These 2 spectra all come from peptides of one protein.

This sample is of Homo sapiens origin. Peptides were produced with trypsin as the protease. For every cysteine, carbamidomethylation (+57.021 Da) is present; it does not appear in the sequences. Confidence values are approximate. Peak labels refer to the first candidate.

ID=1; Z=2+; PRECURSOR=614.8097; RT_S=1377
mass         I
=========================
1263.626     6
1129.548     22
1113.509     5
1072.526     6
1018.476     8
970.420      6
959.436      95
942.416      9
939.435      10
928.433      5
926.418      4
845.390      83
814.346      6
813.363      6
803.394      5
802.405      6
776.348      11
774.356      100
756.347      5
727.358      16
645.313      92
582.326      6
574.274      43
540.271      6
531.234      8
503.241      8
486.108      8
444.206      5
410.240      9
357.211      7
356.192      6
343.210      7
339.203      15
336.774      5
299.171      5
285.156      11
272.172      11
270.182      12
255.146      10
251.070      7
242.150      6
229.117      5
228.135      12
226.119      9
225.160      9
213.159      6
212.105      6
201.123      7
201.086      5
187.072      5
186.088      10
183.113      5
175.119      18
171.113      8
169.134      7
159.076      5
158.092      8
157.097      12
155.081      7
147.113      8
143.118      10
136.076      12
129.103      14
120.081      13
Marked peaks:
| m/z | ion |
|---|---|
| 175.119 | y1 +R |
| 272.172 | y2 +P |
| 343.210 | y3 +A |
| 503.241 | y4 +C |
| 574.274 | y5 +A |
| 645.313 | y6 +A |
| 774.356 | y7 +Q[Deamidated] |
| 845.390 | y8 +A |
| 959.436 | y9 +N |
| 1072.526 | y10 +L |
| 1129.548 | y11 +G |
| 157.097 | b2 +VG |
| 270.182 | b3 +L |
| 158.092 | y1-NH3 |
| 255.146 | y2-NH3 |
| 942.416 | y9-NH3 |
| 939.435 | b10-H2O |
| 129.103 | a2 |
| 143.118 | internal GL-CO |
| 171.113 | internal GL |
| 186.088 | internal NA |
| 201.086 | internal AQ[Deamidated] |
| 228.135 | internal LN |
| 285.156 | internal GLN |
| 299.171 | internal LNA |
| 356.192 | internal GLNA |
First choice: VGLNAQ[Deamidated]AACAPR
Probability: 0.99

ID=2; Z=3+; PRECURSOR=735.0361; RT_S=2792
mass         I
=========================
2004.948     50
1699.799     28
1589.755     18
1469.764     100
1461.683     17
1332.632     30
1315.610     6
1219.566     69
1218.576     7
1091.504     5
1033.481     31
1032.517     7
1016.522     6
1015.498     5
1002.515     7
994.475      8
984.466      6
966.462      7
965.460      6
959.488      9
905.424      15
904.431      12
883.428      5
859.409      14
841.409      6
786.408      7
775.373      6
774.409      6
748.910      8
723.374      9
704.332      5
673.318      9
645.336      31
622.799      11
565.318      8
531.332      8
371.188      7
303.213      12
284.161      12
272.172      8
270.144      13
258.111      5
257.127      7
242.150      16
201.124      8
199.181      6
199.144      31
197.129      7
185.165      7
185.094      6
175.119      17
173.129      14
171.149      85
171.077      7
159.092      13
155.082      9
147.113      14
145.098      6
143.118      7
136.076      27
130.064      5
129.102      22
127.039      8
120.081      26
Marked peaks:
| m/z | ion |
|---|---|
| 147.113 | y1 +K |
| 303.213 | y2 +R |
| 531.332 | y4 +LN[Deamidated] |
| 904.431 | y7 +EED |
| 1033.481 | y8 +E |
| 1219.566 | y9 +W |
| 1332.632 | y10 +I |
| 1461.683 | y11 +E |
| 1589.755 | y12 +Q |
| 859.409 | y13²⁺ +Q |
| 2004.948 | y16 +SSL |
| 199.144 | b2 +VV |
| 129.102 | y1-H2O |
| 1315.610 | y10-NH3 |
| 1699.799 | y13-H2O |
| 994.475 | y16-NH3²⁺ |
| 171.149 | a2 |
| 173.129 | internal SL-CO |
| 201.124 | internal SL |
| 242.150 | internal LQ |
| 257.127 | internal QQ |
| 159.092 | imm. W |
First choice: VVSSLQQEIWEEEDLN[Deamidated]RK
Probability: 0.95

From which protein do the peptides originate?
Nestin (NES, P48681).